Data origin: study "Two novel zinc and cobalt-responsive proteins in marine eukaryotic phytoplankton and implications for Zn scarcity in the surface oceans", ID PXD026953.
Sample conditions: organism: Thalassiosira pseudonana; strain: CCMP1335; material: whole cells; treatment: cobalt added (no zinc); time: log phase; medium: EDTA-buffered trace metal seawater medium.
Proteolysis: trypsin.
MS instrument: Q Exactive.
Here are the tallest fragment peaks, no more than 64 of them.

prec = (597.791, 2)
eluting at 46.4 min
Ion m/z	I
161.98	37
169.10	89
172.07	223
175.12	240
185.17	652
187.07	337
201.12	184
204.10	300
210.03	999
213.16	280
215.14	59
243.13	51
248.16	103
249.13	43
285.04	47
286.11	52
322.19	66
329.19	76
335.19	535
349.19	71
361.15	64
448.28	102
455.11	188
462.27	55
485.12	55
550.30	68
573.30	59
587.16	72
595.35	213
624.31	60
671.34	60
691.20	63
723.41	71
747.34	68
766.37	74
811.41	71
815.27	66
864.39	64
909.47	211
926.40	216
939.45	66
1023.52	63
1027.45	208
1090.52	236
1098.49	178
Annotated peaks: [(248.16, "y2 +TK"), (335.19, "y3 +S"), (448.28, "y4 +L"), (595.35, "y5 +F"), (723.41, "y6 +Q"), (909.47, "y8 +GE"), (1023.52, "y9 +N"), (172.07, "b2 +NG"), (286.11, "b3 +N")]
Top hit: NGNGEQFLSTK
Conf.: confident
Competing matches: -
Theoretical neutral mass: 1193.5677 Da | Intensity explained: 22% | Cleavages seen: 7 of 10 | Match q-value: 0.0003 | Source protein: Uncharacterized protein (THAPSDRAFT_24710, B8CBQ8) | Position in protein: 85-95 | Neutral mass: 1193.567 Da | Order not fixed by the main ion series: N1-G2, G4-E5, T10-K11